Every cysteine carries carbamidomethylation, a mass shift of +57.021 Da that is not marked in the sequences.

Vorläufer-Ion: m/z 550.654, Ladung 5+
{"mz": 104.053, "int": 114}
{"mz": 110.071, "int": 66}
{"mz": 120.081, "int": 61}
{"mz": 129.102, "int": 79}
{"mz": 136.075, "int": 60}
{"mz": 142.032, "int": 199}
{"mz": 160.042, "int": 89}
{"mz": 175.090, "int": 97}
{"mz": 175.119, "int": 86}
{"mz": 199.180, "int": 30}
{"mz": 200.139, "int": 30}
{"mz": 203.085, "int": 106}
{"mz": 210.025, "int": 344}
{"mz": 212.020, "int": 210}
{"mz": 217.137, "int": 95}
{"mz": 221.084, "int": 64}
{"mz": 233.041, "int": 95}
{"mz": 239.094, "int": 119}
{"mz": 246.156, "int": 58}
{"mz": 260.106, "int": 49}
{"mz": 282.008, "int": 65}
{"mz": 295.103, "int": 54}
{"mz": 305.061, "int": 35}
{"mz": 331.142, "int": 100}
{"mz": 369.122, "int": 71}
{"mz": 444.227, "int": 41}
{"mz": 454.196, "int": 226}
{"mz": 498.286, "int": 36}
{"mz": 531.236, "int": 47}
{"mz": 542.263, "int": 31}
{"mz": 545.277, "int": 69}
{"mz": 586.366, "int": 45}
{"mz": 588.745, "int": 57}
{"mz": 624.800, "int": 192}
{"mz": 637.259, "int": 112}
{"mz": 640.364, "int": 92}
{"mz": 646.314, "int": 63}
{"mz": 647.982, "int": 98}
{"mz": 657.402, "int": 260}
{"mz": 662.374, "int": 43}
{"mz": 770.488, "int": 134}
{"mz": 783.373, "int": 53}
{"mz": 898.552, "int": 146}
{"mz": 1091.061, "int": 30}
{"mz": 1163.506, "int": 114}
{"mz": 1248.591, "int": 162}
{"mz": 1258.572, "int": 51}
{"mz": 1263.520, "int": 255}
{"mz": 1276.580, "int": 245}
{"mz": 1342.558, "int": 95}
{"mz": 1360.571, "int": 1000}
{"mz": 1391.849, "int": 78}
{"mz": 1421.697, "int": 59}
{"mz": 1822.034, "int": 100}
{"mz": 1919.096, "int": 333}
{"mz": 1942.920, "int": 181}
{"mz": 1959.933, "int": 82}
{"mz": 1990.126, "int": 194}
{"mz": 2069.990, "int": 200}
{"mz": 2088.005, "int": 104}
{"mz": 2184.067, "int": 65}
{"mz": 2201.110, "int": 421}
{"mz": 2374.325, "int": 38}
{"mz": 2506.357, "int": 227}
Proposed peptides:
1. MDKEETKDWILPSDYDHAEAEAR 90%
Modifications: none | Elemental formula: C118H177N31O43S | Calculated mass: 2748.2337 Da | Bond coverage: 10 of 22 | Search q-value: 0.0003 | Protein match: Calumenin (CALU, O43852) | Protein positions: 249-271 | Taxon: Homo sapiens | Neutral mass: 2748.234 Da
Ion assignments:
1360.571 → y12
1263.520 → y11
1276.580 → b10
454.196 → y12^3
1248.591 → a10
1163.506 → b9
104.053 → imm M
1342.558 → y12-H2O
175.119 → y1
110.071 → imm H
646.314 → y6
136.075 → imm Y
246.156 → y2
588.745 → y10^2
783.373 → y7
1258.572 → b10-H2O
531.236 → y9^2

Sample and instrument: Sampled organism(s): Homo sapiens. The peptides come from proteins digested with trypsin. Instrument: Q Exactive Plus. Fragment m/z values are singly charged equivalents where a charge could be assigned, and as recorded otherwise.